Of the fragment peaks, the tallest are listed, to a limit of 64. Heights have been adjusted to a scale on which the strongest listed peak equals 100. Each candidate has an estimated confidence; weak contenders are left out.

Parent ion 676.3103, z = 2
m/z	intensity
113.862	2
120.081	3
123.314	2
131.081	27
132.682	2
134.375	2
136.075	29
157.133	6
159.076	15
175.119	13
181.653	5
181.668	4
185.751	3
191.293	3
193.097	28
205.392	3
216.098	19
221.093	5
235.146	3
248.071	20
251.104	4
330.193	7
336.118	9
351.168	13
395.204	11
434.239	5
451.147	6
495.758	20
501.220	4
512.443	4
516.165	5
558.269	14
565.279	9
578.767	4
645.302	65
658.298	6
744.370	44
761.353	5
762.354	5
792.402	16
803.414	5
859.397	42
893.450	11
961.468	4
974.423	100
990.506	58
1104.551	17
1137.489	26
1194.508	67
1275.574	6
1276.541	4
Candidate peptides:
  SC[Carbamidomethyl]NPTGGLMSTAR, probability 0.99
Modified residues: carbamidomethylation on C2
Precursor mass error: +3.0 ppm
Share of listed intensity explained: 21%
Bonds covered: 7 of 12
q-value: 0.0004
Protein: Possible penicillin-binding protein (Rv1730c, P71988)
Precursor neutral mass: 1350.606 Da
Peak identities:
175.119  y1
434.239  y4
565.279  y5
792.402  y8
893.450  y9
990.506  y10
495.758  y10(2+)
1104.551  y11
248.071  b2
Apparently also in the isolation window: SAGYDDVSYGYR (2+), giving b2 159.076, b3 216.098, y3 395.204, y4 558.269, y5 645.302, y6 744.370, y7 859.397, y8 974.423, y9 1137.489, y10 1194.508

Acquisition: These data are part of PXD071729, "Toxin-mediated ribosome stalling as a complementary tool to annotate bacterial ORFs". Organism of origin: Mycobacterium tuberculosis H37Rv. Peptides were generated by digestion with trypsin. Analysis was carried out on Orbitrap Eclipse.